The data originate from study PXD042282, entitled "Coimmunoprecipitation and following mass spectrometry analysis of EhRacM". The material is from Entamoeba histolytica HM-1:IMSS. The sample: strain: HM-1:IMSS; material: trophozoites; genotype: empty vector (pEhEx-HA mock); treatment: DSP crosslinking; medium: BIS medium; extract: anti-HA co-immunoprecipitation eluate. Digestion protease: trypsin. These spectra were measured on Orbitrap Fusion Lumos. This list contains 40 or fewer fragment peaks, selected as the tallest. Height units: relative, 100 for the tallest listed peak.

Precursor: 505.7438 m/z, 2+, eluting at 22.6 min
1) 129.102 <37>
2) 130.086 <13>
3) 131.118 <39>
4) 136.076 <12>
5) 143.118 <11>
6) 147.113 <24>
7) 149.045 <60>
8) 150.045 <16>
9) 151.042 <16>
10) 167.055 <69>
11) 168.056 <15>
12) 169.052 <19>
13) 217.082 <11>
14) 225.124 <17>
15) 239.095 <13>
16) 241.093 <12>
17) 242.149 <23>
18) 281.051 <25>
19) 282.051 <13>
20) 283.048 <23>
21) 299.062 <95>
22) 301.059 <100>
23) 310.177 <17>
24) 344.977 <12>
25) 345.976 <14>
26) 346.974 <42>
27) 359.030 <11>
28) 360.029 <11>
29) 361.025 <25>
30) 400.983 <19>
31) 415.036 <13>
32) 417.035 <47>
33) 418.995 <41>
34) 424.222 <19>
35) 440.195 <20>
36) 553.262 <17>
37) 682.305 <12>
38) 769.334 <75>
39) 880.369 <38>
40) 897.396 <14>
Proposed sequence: IQSEENYK (prob. 0.99)
Modified residues: none; Chemical formula: C43H67N11O17; Cleavages seen: 7 of 7; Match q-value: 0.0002; Protein: Rho guanine nucleotide exchange factor, putative (EHI_005910, C4M2M6); Protein positions: 298-305; Taxon: Entamoeba histolytica; Measured neutral mass: 1009.473 Da; Residues whose order the peaks leave open: none
Fragment ions:
- 129.102: y1-H2O
- 130.086: y1-NH3
- 136.076: immonium Y
- 147.113: y1
- 225.124: b2-NH3
- 242.149: b2
- 310.177: y2
- 424.222: y3
- 440.195: y7-H2O++
- 553.262: y4
- 682.305: y5
- 769.334: y6
- 880.369: y7-NH3
- 897.396: y7